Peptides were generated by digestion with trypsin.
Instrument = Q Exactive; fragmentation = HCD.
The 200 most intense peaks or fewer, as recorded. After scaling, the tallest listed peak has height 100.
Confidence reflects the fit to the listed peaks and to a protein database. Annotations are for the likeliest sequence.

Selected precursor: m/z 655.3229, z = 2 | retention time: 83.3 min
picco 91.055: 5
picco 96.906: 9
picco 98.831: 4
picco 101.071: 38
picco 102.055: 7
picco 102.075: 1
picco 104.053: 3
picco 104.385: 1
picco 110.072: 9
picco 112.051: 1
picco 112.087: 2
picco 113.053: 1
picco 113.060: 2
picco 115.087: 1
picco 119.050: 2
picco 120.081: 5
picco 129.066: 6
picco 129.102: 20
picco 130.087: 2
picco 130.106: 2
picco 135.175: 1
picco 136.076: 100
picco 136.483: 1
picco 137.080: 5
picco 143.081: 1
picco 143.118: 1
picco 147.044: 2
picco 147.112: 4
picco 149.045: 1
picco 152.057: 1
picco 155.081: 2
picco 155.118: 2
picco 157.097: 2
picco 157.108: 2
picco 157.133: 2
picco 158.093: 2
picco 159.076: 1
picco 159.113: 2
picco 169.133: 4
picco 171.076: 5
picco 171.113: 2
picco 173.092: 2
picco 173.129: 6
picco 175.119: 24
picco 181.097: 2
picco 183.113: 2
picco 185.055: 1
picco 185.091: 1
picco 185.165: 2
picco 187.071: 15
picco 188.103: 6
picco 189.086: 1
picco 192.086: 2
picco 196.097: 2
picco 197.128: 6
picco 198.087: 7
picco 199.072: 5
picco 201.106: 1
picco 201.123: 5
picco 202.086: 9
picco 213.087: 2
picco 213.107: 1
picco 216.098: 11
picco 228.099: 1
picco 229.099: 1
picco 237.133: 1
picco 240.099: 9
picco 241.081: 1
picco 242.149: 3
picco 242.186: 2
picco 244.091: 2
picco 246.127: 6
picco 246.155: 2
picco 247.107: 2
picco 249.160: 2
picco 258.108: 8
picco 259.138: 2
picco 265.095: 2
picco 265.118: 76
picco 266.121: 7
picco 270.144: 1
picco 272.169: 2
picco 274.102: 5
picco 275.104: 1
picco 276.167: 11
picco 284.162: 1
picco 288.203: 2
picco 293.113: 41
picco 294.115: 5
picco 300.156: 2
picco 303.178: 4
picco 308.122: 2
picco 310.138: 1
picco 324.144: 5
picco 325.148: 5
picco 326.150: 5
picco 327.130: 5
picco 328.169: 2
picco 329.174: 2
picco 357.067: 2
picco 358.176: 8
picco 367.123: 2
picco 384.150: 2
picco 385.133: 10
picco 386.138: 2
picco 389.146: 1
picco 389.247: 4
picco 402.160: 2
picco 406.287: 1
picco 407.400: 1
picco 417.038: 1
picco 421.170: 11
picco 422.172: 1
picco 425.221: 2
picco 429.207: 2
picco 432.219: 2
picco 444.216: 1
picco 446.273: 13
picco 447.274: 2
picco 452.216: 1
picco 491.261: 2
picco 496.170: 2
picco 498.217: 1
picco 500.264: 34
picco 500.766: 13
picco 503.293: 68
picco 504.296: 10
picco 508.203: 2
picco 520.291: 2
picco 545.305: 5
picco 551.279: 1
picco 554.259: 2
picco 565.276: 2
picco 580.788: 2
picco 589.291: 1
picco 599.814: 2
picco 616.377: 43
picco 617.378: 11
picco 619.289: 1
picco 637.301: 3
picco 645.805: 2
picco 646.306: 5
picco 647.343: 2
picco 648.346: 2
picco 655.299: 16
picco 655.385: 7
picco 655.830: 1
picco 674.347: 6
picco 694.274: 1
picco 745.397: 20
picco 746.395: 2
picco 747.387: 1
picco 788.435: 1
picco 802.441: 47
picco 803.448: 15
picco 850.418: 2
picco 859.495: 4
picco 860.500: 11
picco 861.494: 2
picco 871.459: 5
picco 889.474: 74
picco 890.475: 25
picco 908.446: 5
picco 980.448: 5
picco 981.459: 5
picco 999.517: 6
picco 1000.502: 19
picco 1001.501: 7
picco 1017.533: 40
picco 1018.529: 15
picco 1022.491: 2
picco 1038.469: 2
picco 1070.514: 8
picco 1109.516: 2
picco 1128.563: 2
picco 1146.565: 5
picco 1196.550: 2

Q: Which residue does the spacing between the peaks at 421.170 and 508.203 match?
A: The spacing of 87.033 matches serine (S), whose residue mass is 87.032.

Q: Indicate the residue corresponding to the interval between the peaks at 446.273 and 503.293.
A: With a residue mass of 57.021, glycine (G) matches the gap of 57.020.

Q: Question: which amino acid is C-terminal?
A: R = arginine.

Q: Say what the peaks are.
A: 101.071 Imm-Q, 102.055 Imm-E, 102.075 Imm-Q isotope, 112.087 Imm-R-NH3, 136.076 Imm-Y, 137.080 Imm-Y isotope, 143.118 int LG-CO, 157.108 y1-H2O, 158.093 y1-NH3, 159.076 int GE-CO, 171.113 int LG, 175.119 y1, 187.071 int GE, 188.103 int QS-CO, 198.087 int QS-H2O, 216.098 int QS, 240.099 int EQ-H2O, 258.108 int EQ, 259.138 y2-NH3, 265.118 a2, 266.121 a2 isotope, 274.102 int SGE, 275.104 int SGE isotope, 276.167 y2, 293.113 b2, 294.115 b2 isotope, 300.156 int GEL, 389.247 y3, 402.160 int EQSG, 421.170 b3, 422.172 b3 isotope, 446.273 y4, 447.274 y4 isotope, 500.264 y10-H2O 2+, 500.766 y10-H2O 2+ isotope, 503.293 y5, 504.296 y5 isotope, 508.203 b4, 565.276 y11-NH3 2+, 616.377 y6, 617.378 y6 isotope, 694.274 b6, 802.441 y8, 803.448 y8 isotope, 871.459 y9-H2O, 889.474 y9, 890.475 y9 isotope, 999.517 y10-H2O, 1000.502 y10-NH3, 1001.501 y10-NH3 isotope, 1017.533 y10, 1018.529 y10 isotope, 1128.563 y11-H2O, 1146.565 y11

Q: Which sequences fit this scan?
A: YEQSGELGGLTR
Estimated probability: 99%

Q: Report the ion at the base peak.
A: mz=136.076; ion=Imm-Y; description=the immonium ion of tyrosine

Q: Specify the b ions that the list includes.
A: b2, b3, b4 and b6.

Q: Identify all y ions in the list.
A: y1, y2, y3, y4, y5, y6, y8, y9, y10 and y11.